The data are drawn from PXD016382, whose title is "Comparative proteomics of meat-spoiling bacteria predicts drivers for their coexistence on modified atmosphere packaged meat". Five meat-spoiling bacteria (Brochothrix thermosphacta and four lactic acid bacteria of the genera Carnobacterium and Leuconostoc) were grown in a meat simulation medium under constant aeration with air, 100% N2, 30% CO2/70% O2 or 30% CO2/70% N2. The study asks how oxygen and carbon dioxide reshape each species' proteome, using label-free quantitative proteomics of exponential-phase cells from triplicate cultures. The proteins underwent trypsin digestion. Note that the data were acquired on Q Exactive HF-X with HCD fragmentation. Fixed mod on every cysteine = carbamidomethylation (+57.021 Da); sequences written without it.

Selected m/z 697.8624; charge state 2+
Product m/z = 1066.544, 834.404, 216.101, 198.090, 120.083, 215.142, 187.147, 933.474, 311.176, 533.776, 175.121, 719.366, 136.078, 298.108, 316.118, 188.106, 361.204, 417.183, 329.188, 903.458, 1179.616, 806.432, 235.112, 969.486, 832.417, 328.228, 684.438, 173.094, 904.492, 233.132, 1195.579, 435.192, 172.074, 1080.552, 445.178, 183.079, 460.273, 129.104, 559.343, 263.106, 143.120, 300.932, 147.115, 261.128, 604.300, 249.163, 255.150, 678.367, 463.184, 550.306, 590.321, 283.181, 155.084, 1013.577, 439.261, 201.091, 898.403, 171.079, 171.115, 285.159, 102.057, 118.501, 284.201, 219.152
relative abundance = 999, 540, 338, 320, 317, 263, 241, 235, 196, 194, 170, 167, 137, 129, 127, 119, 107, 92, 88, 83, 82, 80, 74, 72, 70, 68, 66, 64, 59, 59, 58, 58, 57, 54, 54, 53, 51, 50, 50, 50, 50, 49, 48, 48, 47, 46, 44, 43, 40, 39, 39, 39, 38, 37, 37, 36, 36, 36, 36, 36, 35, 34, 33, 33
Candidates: {"NTIPYQQFLDR": "90%"}
Mods: none; Calculated monoisotopic mass: 1393.6990 Da; Matched intensity: 53%; Cleavages seen: 7 of 10; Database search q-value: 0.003; Protein: Deoxyribodipyrimidine photo-lyase (CNY62_02955, A0A1D2L5Q7); Neutral mass: 1393.710 Da; Order not shown by the fragments: N1-T2, F8-D10
Fragment assignments: 120.083 immonium F, 136.078 immonium Y, 175.121 y_1, 187.147 internal TI-28, 188.106 a_2, 198.090 b_2-18, 215.142 internal TI, 216.101 b_2, 233.132 internal PY-28, 261.128 internal PY, 311.176 b_3-18, 329.188 b_3, 533.776 y_8^2+, 550.306 y_4, 590.321 y_9^2+, 678.367 y_5, 806.432 y_6, 969.486 y_7, 1066.544 y_8